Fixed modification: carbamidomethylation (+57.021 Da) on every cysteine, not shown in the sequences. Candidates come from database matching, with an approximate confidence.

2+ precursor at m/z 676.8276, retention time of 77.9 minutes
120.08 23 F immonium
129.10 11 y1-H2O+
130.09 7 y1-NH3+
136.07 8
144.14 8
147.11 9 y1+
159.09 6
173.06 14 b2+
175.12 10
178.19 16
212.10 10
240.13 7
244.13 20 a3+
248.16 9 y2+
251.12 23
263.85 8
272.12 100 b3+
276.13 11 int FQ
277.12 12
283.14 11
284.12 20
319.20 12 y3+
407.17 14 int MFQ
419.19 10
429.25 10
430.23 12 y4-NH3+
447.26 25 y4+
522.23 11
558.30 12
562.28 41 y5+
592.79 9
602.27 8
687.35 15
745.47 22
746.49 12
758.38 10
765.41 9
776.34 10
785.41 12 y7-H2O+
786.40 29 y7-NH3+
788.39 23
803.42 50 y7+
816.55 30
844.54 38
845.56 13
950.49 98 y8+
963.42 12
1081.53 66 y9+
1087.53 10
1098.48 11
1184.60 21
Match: DGVMFQIDQATK
Posterior probability: 99%
Theoretical neutral mass: 1351.6442 Da; Error: -2.6 ppm; Matched intensity: 57%; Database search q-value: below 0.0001; Species: Homo sapiens; Precursor neutral mass: 1351.641 Da

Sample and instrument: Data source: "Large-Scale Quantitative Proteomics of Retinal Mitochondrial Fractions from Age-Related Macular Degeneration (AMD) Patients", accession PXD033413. Organism of origin: Homo sapiens. Sample conditions: material: retinal pigment epithelium, organelle-enriched fraction; clinical group: no AMD (Minnesota Grading System stage 1). Peptides were generated by digestion with trypsin. Instrument | Orbitrap Fusion Lumos.